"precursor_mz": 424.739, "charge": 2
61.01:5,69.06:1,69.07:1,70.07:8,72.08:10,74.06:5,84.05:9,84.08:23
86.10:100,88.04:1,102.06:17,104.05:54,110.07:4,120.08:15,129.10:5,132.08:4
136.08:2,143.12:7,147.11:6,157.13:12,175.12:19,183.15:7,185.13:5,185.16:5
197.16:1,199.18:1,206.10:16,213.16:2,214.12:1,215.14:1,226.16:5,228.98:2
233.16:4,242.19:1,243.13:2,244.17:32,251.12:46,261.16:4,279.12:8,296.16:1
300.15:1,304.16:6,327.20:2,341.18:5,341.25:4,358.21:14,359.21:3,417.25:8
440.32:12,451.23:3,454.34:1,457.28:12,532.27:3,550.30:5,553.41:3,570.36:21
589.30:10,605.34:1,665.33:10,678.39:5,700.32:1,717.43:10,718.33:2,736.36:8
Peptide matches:
1) MFIVNPK: tentative
2) MFLVNPK: tentative
Precursor neutral mass: 847.463 Da
Ions assigned for the leading candidate: 86.10 = immonium L/I; 104.05 = immonium M; 251.12 = a2+; 244.17 = y2+; 84.08 = immonium K-NH3; 570.36 = y5+; 120.08 = immonium F; 358.21 = y3+; 457.28 = y4+; 72.08 = immonium V; 717.43 = y6+; 70.07 = immonium P; 279.12 = b2+; 147.11 = y1+; 341.18 = y3-NH3+; 129.10 = y1-H2O+; 226.16 = y2-H2O+; 185.16 = internal IV-CO; 261.16 = internal FI; 233.16 = internal FI-CO; 327.20 = internal IVN; 213.16 = internal IV; 214.12 = internal VN

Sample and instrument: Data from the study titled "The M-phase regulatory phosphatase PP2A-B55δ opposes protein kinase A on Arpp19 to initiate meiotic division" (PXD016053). Sampled organism(s): Xenopus laevis. Cleaved with trypsin. The experiment used Q Exactive Plus as its mass spectrometer.